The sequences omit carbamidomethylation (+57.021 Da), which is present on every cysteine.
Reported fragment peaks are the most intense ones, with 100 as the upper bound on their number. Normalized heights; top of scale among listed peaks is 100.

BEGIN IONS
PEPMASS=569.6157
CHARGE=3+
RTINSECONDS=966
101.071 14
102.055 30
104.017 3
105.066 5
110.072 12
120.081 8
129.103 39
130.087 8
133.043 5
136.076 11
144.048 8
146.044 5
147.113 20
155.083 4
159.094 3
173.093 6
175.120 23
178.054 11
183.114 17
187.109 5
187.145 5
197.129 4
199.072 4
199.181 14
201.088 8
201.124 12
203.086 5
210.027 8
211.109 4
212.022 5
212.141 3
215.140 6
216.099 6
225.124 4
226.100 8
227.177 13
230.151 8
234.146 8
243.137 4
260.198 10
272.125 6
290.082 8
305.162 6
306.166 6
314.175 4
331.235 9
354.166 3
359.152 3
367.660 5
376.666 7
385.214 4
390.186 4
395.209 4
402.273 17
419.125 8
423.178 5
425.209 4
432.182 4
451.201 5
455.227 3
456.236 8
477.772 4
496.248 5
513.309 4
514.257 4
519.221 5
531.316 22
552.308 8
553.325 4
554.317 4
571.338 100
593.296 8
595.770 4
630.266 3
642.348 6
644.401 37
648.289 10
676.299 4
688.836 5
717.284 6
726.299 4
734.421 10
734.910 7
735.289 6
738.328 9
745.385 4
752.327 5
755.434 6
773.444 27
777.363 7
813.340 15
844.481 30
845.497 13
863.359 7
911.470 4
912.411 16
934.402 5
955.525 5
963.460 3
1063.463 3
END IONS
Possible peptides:
1. TKCEESQAELEAALK | secure, 99%
Monoisotopic mass: 1705.8193 Da
Precursor error: +3.5 ppm
Explained intensity: 38%
Bonds covered: 11 of 14
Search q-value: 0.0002
Organism: Mus musculus
Explained peaks: 101.071 -> imm(Q); 102.055 -> imm(E); 129.103 -> y1-H2O; 130.087 -> y1-NH3; 133.043 -> imm(C(cam)); 147.113 -> y1; 212.141 -> b2-H2O; 230.151 -> b2; 260.198 -> y2; 272.125 -> internal-EAA; 314.175 -> internal-AEL; 331.235 -> y3; 359.152 -> b6-H2O++; 390.186 -> b3; 402.273 -> y4; 419.125 -> internal-CEE; 423.178 -> b7-H2O++; 432.182 -> b7++; 477.772 -> y9-H2O++; 513.309 -> y5-H2O; 519.221 -> b4; 531.316 -> y5; 644.401 -> y6; 717.284 -> b6-H2O; 755.434 -> y7-H2O; 773.444 -> y7; 844.481 -> y8; 863.359 -> b7; 934.402 -> b8

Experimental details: The sample was prepared from Mus musculus. Recorded for this sample: strain: C2C12; material: cells; treatment: lactate; dose: 50 mM; extract: anti-lactyl-lysine immunoprecipitation. The proteins had been digested by trypsin. Mass spectrometer: Orbitrap Exploris 480. Fragmentation method: HCD.